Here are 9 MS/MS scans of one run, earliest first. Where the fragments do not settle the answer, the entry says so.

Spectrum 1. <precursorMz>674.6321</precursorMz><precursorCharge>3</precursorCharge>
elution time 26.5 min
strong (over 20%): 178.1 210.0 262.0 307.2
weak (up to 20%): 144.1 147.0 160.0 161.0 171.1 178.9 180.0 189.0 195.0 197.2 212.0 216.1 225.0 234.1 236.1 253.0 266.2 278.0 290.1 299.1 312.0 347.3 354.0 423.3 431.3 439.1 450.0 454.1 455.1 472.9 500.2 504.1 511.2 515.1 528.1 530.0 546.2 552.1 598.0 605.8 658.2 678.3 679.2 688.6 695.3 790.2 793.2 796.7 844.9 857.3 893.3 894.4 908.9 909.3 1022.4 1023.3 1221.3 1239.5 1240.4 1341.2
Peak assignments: 678.3 -> y6 | 234.1 -> y2 | 793.2 -> y7 | 216.1 -> y2-H2O | 189.0 -> b2 | 171.1 -> b2-H2O | 1239.5 -> y11 | 894.4 -> y8 | 796.7 -> y14^2+ | 266.2 -> b5^2+ | 347.3 -> y3 | 299.1 -> b3-H2O | 1240.4 -> y11 M+1 | 500.2 -> b9^2+ | 679.2 -> y6 M+1 | 147.0 -> y1
First choice: TSQLTDHSEETN[+0.9840]SDELSK (firm, 98%)
Backbone bonds with an ion: 11 of 17

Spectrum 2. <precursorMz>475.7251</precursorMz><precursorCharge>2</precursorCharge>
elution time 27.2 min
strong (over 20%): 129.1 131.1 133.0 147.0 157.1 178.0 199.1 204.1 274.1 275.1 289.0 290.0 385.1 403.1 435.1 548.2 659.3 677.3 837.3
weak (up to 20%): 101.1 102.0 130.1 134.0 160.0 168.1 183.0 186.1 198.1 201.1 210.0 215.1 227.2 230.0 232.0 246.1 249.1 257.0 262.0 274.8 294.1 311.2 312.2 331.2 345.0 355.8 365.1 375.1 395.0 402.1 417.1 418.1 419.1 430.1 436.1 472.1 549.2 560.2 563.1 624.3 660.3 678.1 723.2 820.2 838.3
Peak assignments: 435.1 -> y4 | 548.2 -> y5 | 275.1 -> y3 | 204.1 -> y2 | 837.3 -> y7 | 403.1 -> b3 | 677.3 -> y6 | 274.1 -> b2 | 385.1 -> b3-H2O | 147.0 -> y1 | 257.0 -> y3-H2O or b2-NH3 | 838.3 -> y7 M+1 | 246.1 -> a2 | 678.1 -> y6 M+1 | 436.1 -> y4 M+1 | 549.2 -> y5 M+1 | 186.1 -> y2-H2O | 418.1 -> y4-NH3 | 820.2 -> y7-NH3 | 375.1 -> a3 | 274.8 -> y5^2+ | 417.1 -> y4-H2O
First choice: LC[+57.0215]Q[+0.9840]LC[+57.0215]AGK (firm, 99%)
Backbone bonds with an ion: 7 of 7; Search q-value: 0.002

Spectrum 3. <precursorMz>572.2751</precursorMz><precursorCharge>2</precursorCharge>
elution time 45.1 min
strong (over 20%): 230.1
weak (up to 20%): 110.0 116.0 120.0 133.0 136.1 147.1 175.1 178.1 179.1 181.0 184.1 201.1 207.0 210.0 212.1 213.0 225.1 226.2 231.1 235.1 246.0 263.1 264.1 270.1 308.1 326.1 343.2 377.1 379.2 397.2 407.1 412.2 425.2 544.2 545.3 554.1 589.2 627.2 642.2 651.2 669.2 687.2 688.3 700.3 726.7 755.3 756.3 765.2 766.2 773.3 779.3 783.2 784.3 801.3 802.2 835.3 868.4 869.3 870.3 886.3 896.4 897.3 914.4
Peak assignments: 230.1 -> y2 | 120.0 -> Imm-F | 801.3 -> b7 | 213.0 -> y2-NH3 | 225.1 -> b2 | 687.2 -> b6 | 425.2 -> b4 | 133.0 -> y1 | 914.4 -> b8 | 407.1 -> b4-H2O | 326.1 -> b3 | 784.3 -> b7-NH3 | 783.2 -> b7-H2O | 669.2 -> b6-H2O | 802.2 -> b7 M+1 | 308.1 -> b3-H2O | 207.0 -> b2-H2O | 343.2 -> y3 | 896.4 -> b8-H2O | 397.2 -> a4 | 116.0 -> y1-NH3 | 212.1 -> y2-H2O | 688.3 -> b6 M+1
First choice: HSTVFDNLPN (firm, 99%)
Backbone bonds with an ion: 7 of 9; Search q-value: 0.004

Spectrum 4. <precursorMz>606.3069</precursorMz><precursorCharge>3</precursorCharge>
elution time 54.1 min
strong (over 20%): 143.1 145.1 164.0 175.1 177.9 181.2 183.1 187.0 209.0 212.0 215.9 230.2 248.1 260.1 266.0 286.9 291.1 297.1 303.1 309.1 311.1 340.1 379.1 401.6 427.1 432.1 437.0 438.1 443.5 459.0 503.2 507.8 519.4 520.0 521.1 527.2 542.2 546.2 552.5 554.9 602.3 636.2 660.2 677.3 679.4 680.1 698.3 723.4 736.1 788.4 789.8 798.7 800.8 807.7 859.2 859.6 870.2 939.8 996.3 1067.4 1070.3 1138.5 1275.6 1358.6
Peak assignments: 1067.4 -> y10 | 788.4 -> y7 | 723.4 -> y14^2+ | 175.1 -> y1 | 303.1 -> y3 | 1275.6 -> y12 | 996.3 -> y9 | 636.2 -> b12^2+ | 432.1 -> y4 | 859.6 -> y8 | 679.4 -> b6 | 459.0 -> y13^3+ | 542.2 -> b5 | 1138.5 -> y11 | 546.2 -> y5 | 340.1 -> b6^2+
First choice: [+43.0058]-ISQAVHAAHAEINEAGR (tentative, 55%)

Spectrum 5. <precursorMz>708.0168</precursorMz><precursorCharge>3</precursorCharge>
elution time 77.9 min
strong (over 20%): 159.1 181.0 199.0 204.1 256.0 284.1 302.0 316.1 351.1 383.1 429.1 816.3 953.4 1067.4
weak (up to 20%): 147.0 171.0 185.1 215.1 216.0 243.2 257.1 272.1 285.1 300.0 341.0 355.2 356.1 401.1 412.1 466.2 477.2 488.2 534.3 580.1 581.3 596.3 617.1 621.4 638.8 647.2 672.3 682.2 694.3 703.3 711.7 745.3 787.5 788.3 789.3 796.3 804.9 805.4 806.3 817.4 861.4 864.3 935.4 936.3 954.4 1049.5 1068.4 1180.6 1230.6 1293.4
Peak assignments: 284.1 -> b2-H2O | 302.0 -> b2 | 383.1 -> b3-H2O | 953.4 -> y8 | 351.1 -> y3 | 1067.4 -> y9 | 204.1 -> y2 | 816.3 -> y7 | 159.1 -> Imm-W | 804.9 -> y13^2+ | 647.2 -> y11^2+ | 1180.6 -> y10 | 488.2 -> y4 | 401.1 -> b3 | 817.4 -> y7 M+1 | 954.4 -> y8 M+1 | 477.2 -> y8^2+ | 935.4 -> y8-H2O | 1068.4 -> y9 M+1 | 147.0 -> y1 | 745.3 -> y6 | 617.1 -> y5 | 534.3 -> y9^2+ | 682.2 -> b5-H2O | 711.7 -> y12^2+ | 672.3 -> a5 | 861.4 -> y14^2+ | 1049.5 -> y9-H2O
First choice: [+57.0215]-EDVIWELLNHAQEHFGK (speculative, 25%) / ED[+57.0215]VIWELLNHAQEHFGK (speculative, 25%) / E[+57.0215]DVIWELLNHAQEHFGK (speculative, 20%)
These differ only in where the modification sits.

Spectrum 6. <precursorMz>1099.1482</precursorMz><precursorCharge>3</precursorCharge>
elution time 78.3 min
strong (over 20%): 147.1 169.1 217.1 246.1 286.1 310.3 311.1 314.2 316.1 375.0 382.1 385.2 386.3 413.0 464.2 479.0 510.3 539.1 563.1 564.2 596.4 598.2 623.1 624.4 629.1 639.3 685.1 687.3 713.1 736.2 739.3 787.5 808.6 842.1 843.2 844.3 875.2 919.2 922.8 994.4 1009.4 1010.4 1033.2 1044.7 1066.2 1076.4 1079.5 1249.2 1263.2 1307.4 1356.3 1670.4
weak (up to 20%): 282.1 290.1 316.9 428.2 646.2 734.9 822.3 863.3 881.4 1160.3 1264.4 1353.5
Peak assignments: 842.1 -> b7 | 843.2 -> b7 M+1 | 713.1 -> b6 | 246.1 -> y2 | 685.1 -> a6 | 1249.2 -> b10 | 464.2 -> y4 | 563.1 -> y5 | 147.1 -> y1 | 375.0 -> b3 | 1079.5 -> y11 | 822.3 -> y8 | 282.1 -> y5^2+
First choice: C[+39.9949]AC[+57.0215]SNHEPYFGYAGAFKC[+57.0215]LAEGSGDVAFVK (tentative, 40%)

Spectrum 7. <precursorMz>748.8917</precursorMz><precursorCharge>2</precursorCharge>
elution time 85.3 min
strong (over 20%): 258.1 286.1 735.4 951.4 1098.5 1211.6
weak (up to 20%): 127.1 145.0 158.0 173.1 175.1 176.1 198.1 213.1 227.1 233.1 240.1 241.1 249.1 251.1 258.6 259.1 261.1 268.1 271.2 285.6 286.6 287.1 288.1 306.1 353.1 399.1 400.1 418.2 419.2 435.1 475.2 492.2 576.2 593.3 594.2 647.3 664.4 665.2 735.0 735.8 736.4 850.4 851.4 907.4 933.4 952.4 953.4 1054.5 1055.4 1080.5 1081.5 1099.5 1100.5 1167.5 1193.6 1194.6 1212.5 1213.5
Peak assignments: 258.1 -> a2 | 1098.5 -> y10 | 286.1 -> b2 | 951.4 -> y9 | 1211.6 -> y11 | 735.4 -> y7 | 1099.5 -> y10 M+1 | 850.4 -> y8 | 1212.5 -> y11 M+1 | 664.4 -> y6 | 952.4 -> y9 M+1 | 175.1 -> y1 | 399.1 -> b3 | 593.3 -> y5 | 145.0 -> a1 | 1080.5 -> y10-H2O | 851.4 -> y8 M+1 | 492.2 -> y4 | 288.1 -> y2 | 271.2 -> y2-NH3 | 576.2 -> y5-NH3 | 933.4 -> y9-H2O | 435.1 -> y3 | 400.1 -> b3 M+1 | 665.2 -> y6 M+1 | 594.2 -> y5 M+1
First choice: [+57.0215]-DLLFTDAATGFLR (fair, 70%) / D[+57.0215]LLFTDAATGFLR (speculative, 20%)
These differ only in where the modification sits.

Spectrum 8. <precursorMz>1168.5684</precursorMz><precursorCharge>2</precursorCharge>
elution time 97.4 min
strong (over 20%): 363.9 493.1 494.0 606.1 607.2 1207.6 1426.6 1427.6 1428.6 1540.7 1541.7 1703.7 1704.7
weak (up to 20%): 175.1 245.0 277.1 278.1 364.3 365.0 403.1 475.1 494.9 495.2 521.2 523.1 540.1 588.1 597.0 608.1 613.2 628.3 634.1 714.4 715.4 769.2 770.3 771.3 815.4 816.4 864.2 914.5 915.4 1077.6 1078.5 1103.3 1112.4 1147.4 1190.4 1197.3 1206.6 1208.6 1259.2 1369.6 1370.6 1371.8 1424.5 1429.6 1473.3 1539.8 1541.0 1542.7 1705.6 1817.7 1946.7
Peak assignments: 493.1 -> a4 | 363.9 -> a3 | 1426.6 -> y12 | 521.2 -> b4 | 245.0 -> b2 | 1206.6 -> y10 | 175.1 -> y1 | 769.2 -> a6 | 815.4 -> y7 | 1077.6 -> y9 | 714.4 -> y6 | 1369.6 -> y11 | 914.5 -> y8 | 1539.8 -> y13 | 1112.4 -> b9-H2O | 634.1 -> b5 | 1370.6 -> y11 M+1
First choice: M[+15.9949]D[-18.0106]FELYLGYEYVTALQNLR (tentative, 40%)

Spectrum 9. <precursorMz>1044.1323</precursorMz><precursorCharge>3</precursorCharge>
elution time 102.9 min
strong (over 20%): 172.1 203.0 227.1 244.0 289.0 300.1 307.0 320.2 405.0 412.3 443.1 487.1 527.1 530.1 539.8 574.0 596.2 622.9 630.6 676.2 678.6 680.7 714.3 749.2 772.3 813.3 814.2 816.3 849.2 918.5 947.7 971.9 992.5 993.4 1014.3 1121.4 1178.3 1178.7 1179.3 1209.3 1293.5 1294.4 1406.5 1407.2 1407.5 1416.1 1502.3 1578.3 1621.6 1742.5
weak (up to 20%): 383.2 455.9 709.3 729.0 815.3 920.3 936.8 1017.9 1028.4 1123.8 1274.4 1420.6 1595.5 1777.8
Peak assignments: 992.5 -> y8 | 1293.5 -> y11 | 1406.5 -> y12 | 300.1 -> b3 | 1416.1 -> y25^2+ | 1294.4 -> y11 M+1 | 596.2 -> b6-NH3 | 1178.7 -> y10 | 244.0 -> y2-H2O | 993.4 -> y8 M+1 | 172.1 -> b2 | 1595.5 -> b15
First choice: NGQPESEDKYGTTTSQ[+0.9840]LDADGSYFLYSR (tentative, 50%) / NGQPESEDKYGTTTSQLDADGSYFLYSR isolated at M+1 (speculative, 15%)
The extra dalton could be deamidation or an isotope peak.

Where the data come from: The digesting enzyme was trypsin. Ion dissociation was performed by HCD. Low-resolution MS/MS; allow 0.5 m/z on fragment masses.